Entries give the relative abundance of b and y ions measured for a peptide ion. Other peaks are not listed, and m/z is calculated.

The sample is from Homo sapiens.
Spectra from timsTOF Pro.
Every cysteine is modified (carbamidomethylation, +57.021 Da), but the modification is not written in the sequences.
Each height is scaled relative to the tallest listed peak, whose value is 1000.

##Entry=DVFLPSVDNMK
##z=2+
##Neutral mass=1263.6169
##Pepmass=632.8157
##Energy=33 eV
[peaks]
[362.17,415](b3) [475.26,267](b4) [507.22,442](y4) [606.29,590](y5) [693.32,410](y6)
[790.38,1000](y7) [873.44,364](b8) [903.46,336](y8) [1050.53,465](y9) [1118.52,323](b10)
END

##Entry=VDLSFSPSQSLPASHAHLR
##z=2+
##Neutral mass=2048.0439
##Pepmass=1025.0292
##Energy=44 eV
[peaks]
[496.30,483](y4) [791.43,1000](y7) [888.48,770](y8) [1001.56,816](y9) [1088.60,965](y10)
[1216.65,839](y11) [1329.67,448](b13)
END

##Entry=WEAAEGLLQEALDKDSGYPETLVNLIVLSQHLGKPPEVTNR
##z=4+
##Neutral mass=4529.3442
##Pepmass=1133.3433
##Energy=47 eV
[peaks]
[387.17,658](b3) [644.27,847](b6) [812.43,360](y7) [894.51,757](y16^2) [998.49,559](b9)
[1008.07,694](y18^2) [1057.61,1000](y19^2) [1198.57,414](b11)
END

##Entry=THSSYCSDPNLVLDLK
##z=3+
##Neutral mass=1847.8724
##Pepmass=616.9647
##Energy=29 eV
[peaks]
[326.15,302](b3) [368.64,409](b6^2) [456.28,1000](y8^2) [488.31,751](y4) [587.38,436](y5)
[736.27,973](b6) [762.37,242](y13^2) [851.89,436](b15^2) [911.56,564](y8) [938.33,483](b8)
[1026.58,429](y9) [1149.43,208](b10)
END

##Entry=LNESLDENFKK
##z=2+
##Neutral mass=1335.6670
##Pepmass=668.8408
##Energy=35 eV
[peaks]
[422.28,765](y3) [665.36,132](y5) [780.39,1000](y6) [893.47,941](y7) [980.50,441](y8)
[1109.55,706](y9)
END

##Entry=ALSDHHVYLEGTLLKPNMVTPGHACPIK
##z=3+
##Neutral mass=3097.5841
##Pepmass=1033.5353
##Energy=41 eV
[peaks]
[662.83,772](y12^2) [711.36,491](y13^2) [839.45,563](b15^2) [879.45,443](y8) [923.44,66](b8)
[980.50,467](y9) [1060.05,611](b19^2) [1079.57,449](y10) [1291.66,1000](b24^2) [1421.70,473](y13)
END

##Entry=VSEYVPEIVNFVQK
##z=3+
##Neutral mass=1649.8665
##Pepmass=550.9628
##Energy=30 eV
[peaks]
[374.24,427](y3) [479.21,256](b4) [521.31,482](y4) [578.28,408](b5) [635.35,1000](y5)
[675.33,262](b6) [734.42,463](y6) [847.50,524](y7) [917.46,585](b8) [976.55,335](y8)
[1073.60,378](y9)
END

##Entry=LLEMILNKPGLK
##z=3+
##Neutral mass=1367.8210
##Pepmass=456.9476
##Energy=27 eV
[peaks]
[227.18,502](b2) [317.22,400](y3) [356.22,293](b3) [414.27,879](y4) [441.79,967](y8^2)
[487.26,516](b4) [507.31,460](y9^2) [542.37,474](y5) [571.83,674](y10^2) [600.34,465](b5)
[628.38,554](y11^2) [656.41,758](y6) [769.49,1000](y7) [882.58,205](y8) [1013.62,428](y9)
END